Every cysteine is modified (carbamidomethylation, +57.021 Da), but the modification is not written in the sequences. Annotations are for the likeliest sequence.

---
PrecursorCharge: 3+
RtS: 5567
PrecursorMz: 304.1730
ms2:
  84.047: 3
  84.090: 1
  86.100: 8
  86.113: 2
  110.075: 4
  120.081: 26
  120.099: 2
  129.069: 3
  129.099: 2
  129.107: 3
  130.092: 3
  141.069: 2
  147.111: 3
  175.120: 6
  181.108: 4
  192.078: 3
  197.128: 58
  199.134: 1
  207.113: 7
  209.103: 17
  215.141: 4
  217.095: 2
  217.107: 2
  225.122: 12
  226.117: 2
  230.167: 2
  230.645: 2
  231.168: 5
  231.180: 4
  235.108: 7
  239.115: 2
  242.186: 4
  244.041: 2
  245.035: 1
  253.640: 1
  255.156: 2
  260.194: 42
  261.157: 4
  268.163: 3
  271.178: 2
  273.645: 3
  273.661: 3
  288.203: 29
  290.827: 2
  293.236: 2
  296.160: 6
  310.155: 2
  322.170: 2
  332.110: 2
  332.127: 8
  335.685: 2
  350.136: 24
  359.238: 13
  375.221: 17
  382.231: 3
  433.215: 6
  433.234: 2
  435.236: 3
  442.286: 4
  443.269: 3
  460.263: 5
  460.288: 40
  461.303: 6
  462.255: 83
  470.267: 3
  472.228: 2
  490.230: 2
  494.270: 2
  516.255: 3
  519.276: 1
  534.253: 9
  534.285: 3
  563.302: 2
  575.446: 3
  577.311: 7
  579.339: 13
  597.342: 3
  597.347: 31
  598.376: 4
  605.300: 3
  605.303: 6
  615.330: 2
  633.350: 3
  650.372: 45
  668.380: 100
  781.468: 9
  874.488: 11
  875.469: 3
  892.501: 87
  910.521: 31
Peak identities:
  175.120 y1 +R
  288.203 y2 +I
  359.238 y3 +A
  460.288 y4 +T
  230.645 y4^2
  597.347 y5 +H
  668.380 y6 +A
  781.468 y7 +L
  226.117 b4^2
  271.178 y2-NH3
  442.286 y4-H2O
  443.269 y4-NH3
  579.339 y5-H2O
  650.372 y6-H2O
  382.231 y7-H2O^2
  225.122 b2-H2O
  296.160 b3-H2O
  433.215 b4-H2O
  605.303 b6-H2O
  215.141 a2
Ranking:
1. ELAHTAIR (very high, 99%)
Mods: none; Bond coverage: 7 of 7; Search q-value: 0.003; Protein: Cysteine desulfurase IscS (iscS, O25008); Residues: 347-354; Organism: Helicobacter pylori

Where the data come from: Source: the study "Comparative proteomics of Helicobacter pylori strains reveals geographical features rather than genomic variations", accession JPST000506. Sample details: organism: Helicobacter pylori. The digestion used trypsin.